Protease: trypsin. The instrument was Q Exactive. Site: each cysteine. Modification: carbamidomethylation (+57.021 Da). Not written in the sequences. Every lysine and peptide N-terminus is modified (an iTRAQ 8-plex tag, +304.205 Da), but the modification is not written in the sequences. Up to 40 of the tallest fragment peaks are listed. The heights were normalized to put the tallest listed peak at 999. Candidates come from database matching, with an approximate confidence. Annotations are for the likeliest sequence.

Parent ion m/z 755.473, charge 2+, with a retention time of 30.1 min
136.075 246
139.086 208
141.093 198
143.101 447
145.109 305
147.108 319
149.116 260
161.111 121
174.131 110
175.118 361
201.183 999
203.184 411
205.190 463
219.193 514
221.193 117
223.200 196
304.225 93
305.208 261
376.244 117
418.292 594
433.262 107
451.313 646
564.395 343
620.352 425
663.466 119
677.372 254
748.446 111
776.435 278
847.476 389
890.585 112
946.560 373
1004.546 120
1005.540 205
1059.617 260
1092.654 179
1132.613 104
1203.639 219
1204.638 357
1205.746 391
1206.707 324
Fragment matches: 451.31 -> y1 +K, 564.40 -> y2 +I, 663.47 -> y3 +V, 890.59 -> y6 +GVA, 1092.65 -> y8 +SD, 418.29 -> b1 +L, 620.35 -> b3 +SD, 677.37 -> b4 +G, 776.44 -> b5 +V, 847.48 -> b6 +A, 946.56 -> b7 +V, 1059.62 -> b8 +I, 748.45 -> a5, 305.21 -> tag ion
Rank 1: LSDGVAVIK
Estimated probability: 0.60
Other possibilities: LSDGVAVLK (confidence 0.35)
Precursor neutral mass: 1508.931 Da